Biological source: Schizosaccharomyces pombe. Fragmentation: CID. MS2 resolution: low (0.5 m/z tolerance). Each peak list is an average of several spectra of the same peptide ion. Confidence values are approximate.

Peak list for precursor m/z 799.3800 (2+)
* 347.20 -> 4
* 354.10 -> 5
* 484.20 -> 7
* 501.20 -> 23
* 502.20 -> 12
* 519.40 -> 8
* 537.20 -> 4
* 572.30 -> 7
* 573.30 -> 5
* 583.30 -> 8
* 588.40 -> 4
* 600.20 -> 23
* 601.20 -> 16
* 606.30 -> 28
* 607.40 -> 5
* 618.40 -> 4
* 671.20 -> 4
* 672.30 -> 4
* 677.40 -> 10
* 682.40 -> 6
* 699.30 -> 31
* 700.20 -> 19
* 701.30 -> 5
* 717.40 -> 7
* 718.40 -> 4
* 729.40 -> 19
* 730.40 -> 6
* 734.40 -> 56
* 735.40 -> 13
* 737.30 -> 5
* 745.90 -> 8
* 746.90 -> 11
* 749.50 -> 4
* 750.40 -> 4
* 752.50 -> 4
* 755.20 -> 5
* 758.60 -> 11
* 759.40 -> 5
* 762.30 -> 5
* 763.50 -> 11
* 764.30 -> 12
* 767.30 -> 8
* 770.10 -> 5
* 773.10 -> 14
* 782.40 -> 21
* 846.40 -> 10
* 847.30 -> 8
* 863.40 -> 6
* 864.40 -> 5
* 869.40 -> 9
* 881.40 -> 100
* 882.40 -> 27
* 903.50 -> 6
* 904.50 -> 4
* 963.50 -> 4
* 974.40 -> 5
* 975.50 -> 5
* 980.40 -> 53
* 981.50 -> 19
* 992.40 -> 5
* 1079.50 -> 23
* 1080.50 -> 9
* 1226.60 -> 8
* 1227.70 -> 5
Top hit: ENGAM[+15.9949]VVFGASGDLSK (prob. 99%)
Explained intensity: 61%; Source protein: Glucose-6-phosphate 1-dehydrogenase (zwf1, O00091); Residues: 10-25; Stretches of unproven order: E1-A4, M5-V6, G12-D13, L14-K16
Peak identities: y3 347.20; b4-H2O 354.10; b5-H2O 501.20; y5 519.40; b6-H2O 600.20; y6 606.30; y6 M+1 607.40; y7 677.40; b7-H2O 699.30; y8 734.40; y8 M+1 735.40; b8-H2O 846.40; y9-H2O 863.40; y9 881.40; y9 M+1 882.40; b9-H2O 903.50; y10-NH3 963.50; b10-H2O 974.40; b10-NH3 975.50; y10 980.40; y10 M+1 981.50; b10 992.40; b11 or y11 1079.50; y12 1226.60; y12 M+1 1227.70